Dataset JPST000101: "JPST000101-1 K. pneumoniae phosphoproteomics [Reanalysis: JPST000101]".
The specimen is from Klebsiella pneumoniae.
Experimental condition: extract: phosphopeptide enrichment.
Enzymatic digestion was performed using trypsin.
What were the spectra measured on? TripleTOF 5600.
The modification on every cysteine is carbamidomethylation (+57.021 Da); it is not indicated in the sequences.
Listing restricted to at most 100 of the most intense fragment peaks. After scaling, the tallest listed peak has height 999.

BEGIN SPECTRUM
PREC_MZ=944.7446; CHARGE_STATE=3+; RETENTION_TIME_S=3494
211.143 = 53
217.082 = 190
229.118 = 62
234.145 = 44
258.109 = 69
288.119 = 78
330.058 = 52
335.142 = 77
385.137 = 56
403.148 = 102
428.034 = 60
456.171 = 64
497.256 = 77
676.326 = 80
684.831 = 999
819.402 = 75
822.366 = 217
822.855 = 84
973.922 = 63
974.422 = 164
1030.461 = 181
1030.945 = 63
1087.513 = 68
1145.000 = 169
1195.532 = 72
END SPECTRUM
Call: TDADAADLITSDCDPYDREFITGDR
Certainty: good
Chemical formula: C117H178N32O48S
Calculated mass: 2831.2192 Da
Error: -2.5 ppm
Matched intensity: 72%
Order taken from the database: T1-D2, A5-L8, T10-D12, C13-D14, P15-D17, R18-R25
Peak identities: 217.082 b(2), 229.118 internal DL, 258.109 internal ADA, 288.119 b(3), 385.137 b(4)-H2O, 403.148 b(4), 456.171 b(5)-H2O, 497.256 y(8)²⁺, 676.326 y(11)-NH3²⁺, 684.831 y(11)²⁺, 819.402 y(7)-H2O, 822.366 y(13)²⁺, 973.922 y(16)²⁺, 1030.461 y(17)²⁺